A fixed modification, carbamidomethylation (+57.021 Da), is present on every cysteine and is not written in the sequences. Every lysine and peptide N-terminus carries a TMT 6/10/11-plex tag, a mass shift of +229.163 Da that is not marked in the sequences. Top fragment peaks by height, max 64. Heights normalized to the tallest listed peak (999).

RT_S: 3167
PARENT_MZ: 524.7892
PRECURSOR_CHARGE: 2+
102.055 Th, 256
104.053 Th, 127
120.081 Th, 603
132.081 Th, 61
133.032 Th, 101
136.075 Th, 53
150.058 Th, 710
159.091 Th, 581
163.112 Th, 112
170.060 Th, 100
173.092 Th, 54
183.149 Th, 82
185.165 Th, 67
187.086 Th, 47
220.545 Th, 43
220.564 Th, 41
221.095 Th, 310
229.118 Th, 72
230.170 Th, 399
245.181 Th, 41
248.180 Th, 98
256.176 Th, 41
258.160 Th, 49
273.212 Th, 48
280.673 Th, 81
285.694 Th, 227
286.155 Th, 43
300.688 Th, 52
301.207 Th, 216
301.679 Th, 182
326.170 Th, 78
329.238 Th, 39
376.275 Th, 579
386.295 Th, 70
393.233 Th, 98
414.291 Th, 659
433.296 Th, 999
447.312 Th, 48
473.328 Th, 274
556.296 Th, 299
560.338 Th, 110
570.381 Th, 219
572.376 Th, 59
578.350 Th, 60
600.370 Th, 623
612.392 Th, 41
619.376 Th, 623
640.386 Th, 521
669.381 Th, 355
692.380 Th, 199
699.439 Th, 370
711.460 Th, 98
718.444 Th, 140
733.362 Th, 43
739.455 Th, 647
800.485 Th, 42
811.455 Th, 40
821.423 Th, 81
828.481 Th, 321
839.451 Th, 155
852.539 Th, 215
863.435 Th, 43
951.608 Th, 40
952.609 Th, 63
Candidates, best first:
1. ALWVEAM (0.98)
Modifications: only the fixed ones; Calculated monoisotopic mass: 1047.5626 Da; Mass error: +1.2 ppm; Matched intensity: 36%; Bonds covered: 6 of 6; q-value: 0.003; Measured neutral mass: 1047.564 Da
Assigned peaks: 150.058: y1; 221.095: y2; 301.207: b1; 414.291: b2; 600.370: b3; 699.439: b4; 828.481: b5; 273.212: a1; 386.295: a2; 572.376: a3; 800.485: a5; 102.055: imm E; 104.053: imm M; 159.091: imm W; 230.170: cleaved tag

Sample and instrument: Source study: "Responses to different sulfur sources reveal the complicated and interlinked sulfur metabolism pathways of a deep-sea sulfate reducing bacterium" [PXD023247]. The sample was taken from Oceanidesulfovibrio marinus. Recorded for this sample: run type: fraction series; strain: CS1; material: cells. Proteins were subjected to digestion with trypsin. Which instrument and fragmentation? Q Exactive Plus and HCD.